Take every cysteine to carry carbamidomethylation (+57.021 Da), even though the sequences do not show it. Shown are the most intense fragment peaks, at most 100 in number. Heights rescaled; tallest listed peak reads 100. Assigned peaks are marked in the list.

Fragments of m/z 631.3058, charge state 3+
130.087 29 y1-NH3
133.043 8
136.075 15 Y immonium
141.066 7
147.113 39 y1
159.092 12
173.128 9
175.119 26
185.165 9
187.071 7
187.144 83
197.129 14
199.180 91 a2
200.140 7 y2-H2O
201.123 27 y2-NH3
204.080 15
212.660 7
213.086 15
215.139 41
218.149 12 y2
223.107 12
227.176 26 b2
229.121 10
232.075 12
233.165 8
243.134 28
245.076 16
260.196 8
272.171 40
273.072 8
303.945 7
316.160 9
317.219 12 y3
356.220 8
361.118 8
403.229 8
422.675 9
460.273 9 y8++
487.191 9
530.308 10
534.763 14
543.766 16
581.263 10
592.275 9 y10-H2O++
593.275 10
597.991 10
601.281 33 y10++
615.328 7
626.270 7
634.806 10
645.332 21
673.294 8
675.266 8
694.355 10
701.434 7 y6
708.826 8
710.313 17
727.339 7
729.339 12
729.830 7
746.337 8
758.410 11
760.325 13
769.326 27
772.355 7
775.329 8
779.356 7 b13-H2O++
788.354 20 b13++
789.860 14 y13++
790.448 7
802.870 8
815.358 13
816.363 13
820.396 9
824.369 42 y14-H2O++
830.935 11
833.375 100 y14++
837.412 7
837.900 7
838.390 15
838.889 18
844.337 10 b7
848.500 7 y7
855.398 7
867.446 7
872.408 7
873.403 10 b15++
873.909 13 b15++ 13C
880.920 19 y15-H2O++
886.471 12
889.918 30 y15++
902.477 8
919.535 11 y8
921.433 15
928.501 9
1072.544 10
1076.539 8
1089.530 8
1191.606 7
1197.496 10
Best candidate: LLSYVDDEAFIRDVAK with a calcium ion in place of two protons (+37.947 Da) (unlocalised) (0.90)

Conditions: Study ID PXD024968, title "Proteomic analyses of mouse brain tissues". Source species: Mus musculus. Proteolytic enzyme: trypsin. Instrument used: Q Exactive HF. Fragmentation used: HCD.